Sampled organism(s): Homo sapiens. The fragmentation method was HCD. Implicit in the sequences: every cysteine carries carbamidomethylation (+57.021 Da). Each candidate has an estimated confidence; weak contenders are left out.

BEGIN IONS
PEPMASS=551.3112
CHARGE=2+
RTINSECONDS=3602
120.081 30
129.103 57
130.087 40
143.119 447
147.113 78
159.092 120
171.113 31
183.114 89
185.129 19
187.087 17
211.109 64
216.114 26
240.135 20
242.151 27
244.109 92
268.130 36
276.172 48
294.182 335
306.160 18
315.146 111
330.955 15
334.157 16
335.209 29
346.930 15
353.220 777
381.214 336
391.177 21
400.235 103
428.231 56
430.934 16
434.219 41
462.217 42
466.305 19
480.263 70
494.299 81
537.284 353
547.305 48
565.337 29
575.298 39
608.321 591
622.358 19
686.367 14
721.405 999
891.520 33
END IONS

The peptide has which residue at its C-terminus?
K, that is, lysine.

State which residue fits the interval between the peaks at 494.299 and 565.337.
They sit 71.038 apart, and that matches alanine (A) (residue mass 71.037).

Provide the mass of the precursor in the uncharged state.
From (m/z − 1.00728) × 2 we get 1100.608 Da.

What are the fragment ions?
147.11 [y1], 294.18 [y2], 480.26 [y3], 537.28 [y4], 608.32 [y5], 721.41 [y6], 891.52 [y8], 211.11 [b2], 268.13 [b3], 381.21 [b4], 494.30 [b5], 565.34 [b6], 622.36 [b7], 129.10 [y1-H2O], 130.09 [y1-NH3], 276.17 [y2-H2O], 183.11 [a2], 240.14 [a3], 353.22 [a4], 466.31 [a5], 143.12 [int. GI-CO], 171.11 [int. GI], 185.13 [int. LA], 216.11 [int. GW-CO], 242.15 [int. LAG], 244.11 [int. GW], 306.16 [int. WF-CO], 315.15 [int. AGW], 334.16 [int. WF], 391.18 [int. GWF], 428.23 [int. LAGW], 462.22 [int. AGWF], 120.08 [imm(F)], 159.09 [imm(W)]

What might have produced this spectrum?
(pyro)-QVGILAGWFK
Conf.: 99%